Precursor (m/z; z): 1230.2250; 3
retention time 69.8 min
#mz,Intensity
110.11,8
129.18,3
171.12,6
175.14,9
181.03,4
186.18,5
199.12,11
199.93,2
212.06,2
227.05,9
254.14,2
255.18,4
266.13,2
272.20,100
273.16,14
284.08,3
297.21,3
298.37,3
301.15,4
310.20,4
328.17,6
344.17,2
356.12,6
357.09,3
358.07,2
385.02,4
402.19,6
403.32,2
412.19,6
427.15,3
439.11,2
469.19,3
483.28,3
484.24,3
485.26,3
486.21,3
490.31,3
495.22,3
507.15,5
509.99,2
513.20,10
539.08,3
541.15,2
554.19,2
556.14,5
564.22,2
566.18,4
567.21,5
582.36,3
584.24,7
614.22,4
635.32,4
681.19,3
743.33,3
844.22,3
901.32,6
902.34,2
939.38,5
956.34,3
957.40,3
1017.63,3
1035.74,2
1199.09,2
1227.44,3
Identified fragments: 110.11 is H immonium; 171.12 is a2; 175.14 is y1; 181.03 is b2-H2O; 199.12 is b2; 254.14 is y2-H2O; 272.20 is y2; 310.20 is b3-H2O; 328.17 is b3; 469.19 is y4-NH3; 485.26 is a5; 486.21 is y4; 495.22 is b5-H2O; 513.20 is b5; 567.21 is b6-NH3; 584.24 is b6; 743.33 is y6; 901.32 is y8; 902.34 is y8 isotope; 939.38 is b9; 1017.63 is b18^2; 1227.44 is y11
Candidate sequences:
- TPEGQAPEEIIMDQHEEVEAVEPNDSAEQVDPR | 98%
Explained intensity: 57% | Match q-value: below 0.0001 | Observed mass: 3687.653 Da | Order not shown by the fragments: T1-P2, G4-Q5, P7-E9, I10-V18, E19-E22, P23-D25, S26-A27, E28-Q29, V30-D31

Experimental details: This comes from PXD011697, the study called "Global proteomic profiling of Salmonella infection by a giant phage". The sample derives from Salmonella phage SPN3US. Sample details: material: cells; medium: M9CA medium with glucose. The proteins had been digested by trypsin. MS used: Orbitrap Fusion Lumos. Fragment masses are of low resolution, good to about 0.5 m/z.